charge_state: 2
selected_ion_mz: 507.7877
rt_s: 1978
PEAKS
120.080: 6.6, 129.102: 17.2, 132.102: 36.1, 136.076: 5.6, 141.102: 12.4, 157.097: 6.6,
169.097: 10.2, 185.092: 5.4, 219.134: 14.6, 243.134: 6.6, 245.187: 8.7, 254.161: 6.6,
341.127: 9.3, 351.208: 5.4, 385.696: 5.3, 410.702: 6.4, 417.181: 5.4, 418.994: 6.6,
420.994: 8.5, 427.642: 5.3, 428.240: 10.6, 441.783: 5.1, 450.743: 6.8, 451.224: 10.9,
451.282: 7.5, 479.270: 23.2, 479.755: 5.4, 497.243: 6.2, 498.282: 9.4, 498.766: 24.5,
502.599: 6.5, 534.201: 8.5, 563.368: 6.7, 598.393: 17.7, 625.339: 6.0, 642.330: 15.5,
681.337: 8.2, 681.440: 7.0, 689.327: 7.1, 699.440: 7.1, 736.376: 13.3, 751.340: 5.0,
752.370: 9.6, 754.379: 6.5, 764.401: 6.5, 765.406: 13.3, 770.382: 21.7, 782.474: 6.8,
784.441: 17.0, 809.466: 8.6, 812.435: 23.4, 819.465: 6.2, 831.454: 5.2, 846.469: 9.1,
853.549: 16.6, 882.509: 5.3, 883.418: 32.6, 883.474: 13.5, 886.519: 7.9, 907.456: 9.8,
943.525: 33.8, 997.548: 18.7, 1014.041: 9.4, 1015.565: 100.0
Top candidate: APM[+15.9949]TPKQIL (99%)
Theoretical neutral mass: 1013.5580 Da; Explained intensity: 28%; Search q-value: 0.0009; Observed mass: 1013.561 Da
Fragment ions: y1+ 132.102; y8+ 943.525; b7+ 770.382; y5+ 598.393; b6+ 642.330; b8+ 883.474; a2+ 141.102; b2+ 169.097; b7-H2O+ 752.370; y7+ 846.469; y2+ 245.187; y6+ 699.440; y6-H2O+ 681.440; y7-CH4SO+ 782.474; b4+ 417.181; b7++ 385.696

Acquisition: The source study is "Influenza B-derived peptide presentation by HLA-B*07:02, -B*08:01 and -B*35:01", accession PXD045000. Sample species: Homo sapiens. The sample: strain: C1R.B*07:02; material: B-lymphoblastoid cells; genotype: transfected with HLA-B*07:02; treatment: uninfected; extract: HLA class I peptides immunopurified with W6/32 antibody; fraction: pool 6. No digest: the peptides were measured without adding a protease. Data acquired on Q Exactive.